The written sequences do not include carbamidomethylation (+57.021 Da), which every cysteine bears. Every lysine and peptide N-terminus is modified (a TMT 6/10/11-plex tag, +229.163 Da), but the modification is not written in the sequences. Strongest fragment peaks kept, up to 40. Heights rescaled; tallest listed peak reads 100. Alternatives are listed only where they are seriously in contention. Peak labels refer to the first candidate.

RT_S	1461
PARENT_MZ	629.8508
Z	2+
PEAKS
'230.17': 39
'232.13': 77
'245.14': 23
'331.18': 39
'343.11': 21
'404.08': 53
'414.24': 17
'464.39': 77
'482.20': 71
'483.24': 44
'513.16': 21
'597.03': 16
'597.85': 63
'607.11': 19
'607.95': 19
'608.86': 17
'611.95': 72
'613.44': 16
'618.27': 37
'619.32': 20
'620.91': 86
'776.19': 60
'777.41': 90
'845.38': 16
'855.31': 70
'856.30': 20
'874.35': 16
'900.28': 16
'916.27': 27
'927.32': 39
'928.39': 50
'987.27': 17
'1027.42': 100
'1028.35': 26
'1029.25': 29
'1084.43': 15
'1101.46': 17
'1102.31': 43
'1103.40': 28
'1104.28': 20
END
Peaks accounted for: y2 +GR = 232.13; y4 +GD = 404.08; y8 = 845.38; y9 +A = 916.27; b1 +I = 343.11; b2 +A = 414.24; b3 +V = 513.16; b6 +VQD = 855.31; b8 +GD = 1027.42; b9 +G = 1084.43; p-H2O^2+ = 620.91; b6 isotope = 856.30; b8 isotope = 1028.35
Sequence: IAVVQDGDGR
Conf.: confident
Molecular formula: C50[13C]4H92N15[15N]O18; Backbone bonds with an ion: 6 of 9; From protein: Band 4.1-like protein 2 (EPB41L2, O43491); Position in protein: 584-593; Protein's organism: Homo sapiens; Specificity: one end was not made by the enzyme

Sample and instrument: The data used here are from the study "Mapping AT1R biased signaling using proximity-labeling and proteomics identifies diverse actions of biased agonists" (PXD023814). The sample material stems from Homo sapiens. Experimental condition: material: cells (streptavidin-enriched proximity-labeled proteins); genotype: doxycycline-inducible AT1R-APEX overexpression; extract: biotin-streptavidin enrichment; method: TMT multiplexed labeling, Orbitrap. Proteolysis: trypsin. Spectra were acquired by CID fragmentation. Low-resolution MS/MS; allow 0.5 m/z on fragment masses.